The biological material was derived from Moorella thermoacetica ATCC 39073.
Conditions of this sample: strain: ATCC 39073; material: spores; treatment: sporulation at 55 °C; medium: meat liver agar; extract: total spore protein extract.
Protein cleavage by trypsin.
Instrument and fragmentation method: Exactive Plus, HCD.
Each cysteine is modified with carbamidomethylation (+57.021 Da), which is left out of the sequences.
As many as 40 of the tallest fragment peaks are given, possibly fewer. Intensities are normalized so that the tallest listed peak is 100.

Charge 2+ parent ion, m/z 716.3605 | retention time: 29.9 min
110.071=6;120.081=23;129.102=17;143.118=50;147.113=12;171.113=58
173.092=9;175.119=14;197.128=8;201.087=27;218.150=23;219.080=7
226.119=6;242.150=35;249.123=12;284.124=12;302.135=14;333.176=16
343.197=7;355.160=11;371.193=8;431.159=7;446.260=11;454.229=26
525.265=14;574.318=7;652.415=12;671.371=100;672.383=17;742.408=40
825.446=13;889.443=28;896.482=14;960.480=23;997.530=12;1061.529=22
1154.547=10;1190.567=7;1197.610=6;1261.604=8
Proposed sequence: AVAETAM(+15.99)APGALDAK (secure, 99%)
PTMs: oxidation on M7
Theoretical neutral mass: 1430.7075 Da
Intensity explained: 84%
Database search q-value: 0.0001
Fragment matches: y1-18 (129.102), a2 (143.118), y1 (147.113), b2 (171.113), int. TA (173.092), int. AE (201.087), y2 (218.150), int. AM(+15.99) (219.080), int. APG (226.119), b3 (242.150), int. AET-18 (284.124), int. AET (302.135), y3 (333.176), a4 (343.197), b4 (371.193), y4 (446.260), b5-18 (454.229), b6-18 (525.265), y6 (574.318), y7 (671.371), y8 (742.408), y9-64 (825.446), y9 (889.443), y10-64 (896.482), y10 (960.480), y11-64 (997.530), y11 (1061.529), y12 (1190.567), y13-64 (1197.610), y13 (1261.604)